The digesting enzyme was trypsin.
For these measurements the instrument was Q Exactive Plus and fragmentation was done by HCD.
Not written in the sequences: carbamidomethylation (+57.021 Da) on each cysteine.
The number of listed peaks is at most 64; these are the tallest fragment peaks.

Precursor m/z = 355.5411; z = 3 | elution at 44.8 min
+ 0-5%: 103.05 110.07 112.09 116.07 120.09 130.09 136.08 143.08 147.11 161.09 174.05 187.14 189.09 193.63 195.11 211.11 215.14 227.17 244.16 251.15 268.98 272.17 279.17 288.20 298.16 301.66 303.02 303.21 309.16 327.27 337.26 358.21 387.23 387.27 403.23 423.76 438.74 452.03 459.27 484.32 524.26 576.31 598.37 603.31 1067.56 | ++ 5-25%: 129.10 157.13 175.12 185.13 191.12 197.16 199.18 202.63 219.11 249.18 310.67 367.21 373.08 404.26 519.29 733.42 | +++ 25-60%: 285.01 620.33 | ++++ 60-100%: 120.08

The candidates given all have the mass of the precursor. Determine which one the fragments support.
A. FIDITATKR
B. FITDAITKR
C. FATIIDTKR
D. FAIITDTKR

Select D (FAIITDTKR). Match counts for b and y ions: 5 for A, 5 for B, 8 for C and 12 for D.

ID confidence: very strong
Peak annotations: y1 175.12; y2 303.21; y3 404.26; y3++ 202.63; y4 519.29; y5 620.33; y5++ 310.67; y6 733.42; y6++ 367.21; y7++ 423.76; y8++ 459.27; b2 219.11; y3-NH3 387.23; y3-H2O++ 193.63; y5-NH3 603.31; y6-H2O++ 358.21; a2 191.12; internal AI-CO 157.13; internal AI 185.13; internal IT-CO 187.14; internal II-CO 199.18; internal IT 215.14; internal II 227.17; immonium R-NH3 112.09; immonium F 120.08